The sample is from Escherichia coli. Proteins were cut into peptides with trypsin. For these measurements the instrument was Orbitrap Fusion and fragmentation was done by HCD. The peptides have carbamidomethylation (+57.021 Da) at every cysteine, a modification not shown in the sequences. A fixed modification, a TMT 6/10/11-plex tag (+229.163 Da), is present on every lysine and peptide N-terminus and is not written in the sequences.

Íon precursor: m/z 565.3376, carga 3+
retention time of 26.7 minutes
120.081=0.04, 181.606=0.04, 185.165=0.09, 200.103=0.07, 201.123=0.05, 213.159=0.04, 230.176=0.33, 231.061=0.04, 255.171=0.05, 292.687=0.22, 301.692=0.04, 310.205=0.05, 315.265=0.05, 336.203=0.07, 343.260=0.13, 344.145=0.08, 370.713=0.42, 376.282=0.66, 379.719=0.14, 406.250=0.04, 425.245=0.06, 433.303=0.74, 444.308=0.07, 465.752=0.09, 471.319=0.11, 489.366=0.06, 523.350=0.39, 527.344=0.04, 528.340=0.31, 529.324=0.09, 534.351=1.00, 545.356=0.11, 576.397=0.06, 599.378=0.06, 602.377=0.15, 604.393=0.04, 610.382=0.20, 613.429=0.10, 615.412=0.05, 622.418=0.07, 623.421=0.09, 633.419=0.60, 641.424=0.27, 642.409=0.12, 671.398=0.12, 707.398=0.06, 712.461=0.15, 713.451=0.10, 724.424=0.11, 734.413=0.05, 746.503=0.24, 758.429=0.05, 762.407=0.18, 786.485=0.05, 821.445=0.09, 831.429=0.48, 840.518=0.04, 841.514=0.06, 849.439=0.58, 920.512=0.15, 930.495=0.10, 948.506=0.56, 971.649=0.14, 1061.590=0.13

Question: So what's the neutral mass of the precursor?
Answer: Using (m/z − 1.00728) × 3, the mass is 1692.991 Da.

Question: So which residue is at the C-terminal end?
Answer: Lysine, K.

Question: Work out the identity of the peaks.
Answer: 376.282 is y(1), 433.303 is y(2), 534.351 is y(3), 633.419 is y(4), 746.503 is y(5), 343.260 is b(1), 444.308 is b(2), 545.356 is b(3), 602.377 is b(4), 762.407 is b(5), 849.439 is b(6), 948.506 is b(7), 1061.590 is b(8), 615.412 is y(4)-18, 527.344 is b(3)-18, 831.429 is b(6)-18, 930.495 is b(7)-18, 315.265 is a(1), 734.413 is a(5), 821.445 is a(6), 920.512 is a(7)

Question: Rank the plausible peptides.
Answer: LTTGCSVIVTGK (firm)